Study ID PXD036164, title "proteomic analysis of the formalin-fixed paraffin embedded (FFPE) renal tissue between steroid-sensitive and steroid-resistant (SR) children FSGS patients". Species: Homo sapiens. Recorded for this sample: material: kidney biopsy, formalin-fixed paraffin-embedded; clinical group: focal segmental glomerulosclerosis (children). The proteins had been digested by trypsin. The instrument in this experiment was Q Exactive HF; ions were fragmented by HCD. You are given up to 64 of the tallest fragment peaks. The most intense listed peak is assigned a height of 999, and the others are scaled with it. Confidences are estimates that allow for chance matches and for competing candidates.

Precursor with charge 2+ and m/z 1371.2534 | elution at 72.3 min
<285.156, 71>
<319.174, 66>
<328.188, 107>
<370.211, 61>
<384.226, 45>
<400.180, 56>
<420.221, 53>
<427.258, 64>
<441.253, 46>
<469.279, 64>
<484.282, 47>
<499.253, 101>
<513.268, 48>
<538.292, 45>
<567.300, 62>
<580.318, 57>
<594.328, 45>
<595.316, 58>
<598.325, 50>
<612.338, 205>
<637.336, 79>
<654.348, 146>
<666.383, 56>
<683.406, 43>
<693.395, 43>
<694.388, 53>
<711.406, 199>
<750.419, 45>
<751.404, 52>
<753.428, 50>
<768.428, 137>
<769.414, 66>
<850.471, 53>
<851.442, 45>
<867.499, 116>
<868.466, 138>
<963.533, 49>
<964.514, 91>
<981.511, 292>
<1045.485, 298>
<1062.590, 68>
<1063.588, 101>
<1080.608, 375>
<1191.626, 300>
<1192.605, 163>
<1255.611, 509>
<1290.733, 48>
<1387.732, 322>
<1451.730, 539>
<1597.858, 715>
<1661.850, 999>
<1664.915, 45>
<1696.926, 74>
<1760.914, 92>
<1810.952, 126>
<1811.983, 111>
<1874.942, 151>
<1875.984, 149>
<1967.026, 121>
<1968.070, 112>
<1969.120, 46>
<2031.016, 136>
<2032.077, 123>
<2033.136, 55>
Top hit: LVDVGQVGVNVPIPVPLPM[Oxidation]FSFTGSR
Estimated confidence: moderate
Alternative assignments: LVDVGQVGVNVPIPVPLP[Oxidation]MFSFTGSR [very weak]
The doubt is over which residue is modified.
Precursor neutral mass: 2740.492 Da
Assignments, assuming the first:
<285.156, 71> = internal-VGQ
<319.174, 66> = y3
<328.188, 107> = b3
<370.211, 61> = internal-VGVN
<384.226, 45> = internal-VGQV
<400.180, 56> = n/a
<420.221, 53> = y4
<427.258, 64> = b4
<441.253, 46> = n/a
<469.279, 64> = n/a
<484.282, 47> = b5
<499.253, 101> = n/a
<513.268, 48> = n/a
<538.292, 45> = n/a
<567.300, 62> = y5
<580.318, 57> = n/a
<594.328, 45> = b6-H2O
<595.316, 58> = b6-NH3
<598.325, 50> = n/a
<612.338, 205> = b6
<637.336, 79> = n/a
<654.348, 146> = n/a
<666.383, 56> = n/a
<683.406, 43> = a7
<693.395, 43> = b7-H2O
<694.388, 53> = b7-NH3
<711.406, 199> = b7
<750.419, 45> = b8-H2O
<751.404, 52> = b8-NH3
<753.428, 50> = n/a
<768.428, 137> = b8
<769.414, 66> = n/a
<850.471, 53> = b9-NH3
<851.442, 45> = n/a
<867.499, 116> = b9
<868.466, 138> = n/a
<963.533, 49> = b10-H2O
<964.514, 91> = b10-NH3
<981.511, 292> = n/a
<1045.485, 298> = y9
<1062.590, 68> = b11-H2O
<1063.588, 101> = b11-NH3
<1080.608, 375> = b11
<1191.626, 300> = y11-CH4SO
<1192.605, 163> = n/a
<1255.611, 509> = y11
<1290.733, 48> = b13
<1387.732, 322> = n/a
<1451.730, 539> = y13
<1597.858, 715> = n/a
<1661.850, 999> = y15
<1664.915, 45> = n/a
<1696.926, 74> = n/a
<1760.914, 92> = n/a
<1810.952, 126> = n/a
<1811.983, 111> = n/a
<1874.942, 151> = n/a
<1875.984, 149> = n/a
<1967.026, 121> = n/a
<1968.070, 112> = n/a
<1969.120, 46> = n/a
<2031.016, 136> = n/a
<2032.077, 123> = n/a
<2033.136, 55> = n/a